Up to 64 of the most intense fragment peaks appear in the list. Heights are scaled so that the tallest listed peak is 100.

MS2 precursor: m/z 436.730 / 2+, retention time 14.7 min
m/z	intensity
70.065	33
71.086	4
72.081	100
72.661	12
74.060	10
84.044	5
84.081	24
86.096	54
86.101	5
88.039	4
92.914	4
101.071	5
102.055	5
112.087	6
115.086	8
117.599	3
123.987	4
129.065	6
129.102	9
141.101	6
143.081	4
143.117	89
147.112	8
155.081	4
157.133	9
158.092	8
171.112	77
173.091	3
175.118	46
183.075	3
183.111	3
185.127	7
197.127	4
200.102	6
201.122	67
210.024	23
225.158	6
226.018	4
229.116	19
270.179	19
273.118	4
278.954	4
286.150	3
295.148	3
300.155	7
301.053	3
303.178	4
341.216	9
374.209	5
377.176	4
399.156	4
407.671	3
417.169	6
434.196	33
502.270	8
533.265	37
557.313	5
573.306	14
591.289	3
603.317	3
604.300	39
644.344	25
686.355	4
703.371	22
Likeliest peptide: DLAAQAQR (0.99)
Modifications: none | Molecular formula: C35H61N13O13 | Calculated mass: 871.4512 Da | Source protein: PAS domain S-box protein (NITMOv2_2892, A0A0K2GEB9) | Species: Nitrospira moscoviensis | Precursor neutral mass: 871.445 Da | Residues whose order the peaks leave open: D1-L2
Peak annotations: 201.122 = a2 | 86.096 = imm L/I | 175.118 = y1 | 644.344 = y6 | 229.116 = b2 | 573.306 = y5 | 158.092 = y1-NH3 | 502.270 = y4 | 300.155 = b3 | 112.087 = imm R-NH3 | 84.044 = imm Q-NH3 | 374.209 = y3 | 101.071 = imm Q | 88.039 = a1 | 303.178 = y2 | 286.150 = y2-NH3

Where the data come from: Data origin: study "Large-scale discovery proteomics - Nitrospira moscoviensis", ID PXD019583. In terms of species, the sample is from Nitrospira moscoviensis. Recorded for this sample: run type: fraction series; strain: M-1; genome: NZ_CP011801.1; material: cells; medium: NOB mineral salts medium with nitrite; setting: membrane bioreactor, steady state; extract: soluble protein fraction, high pH reversed-phase fractionated; fraction: high pH fraction 1. Proteins were subjected to digestion with trypsin. Instrument | Q Exactive.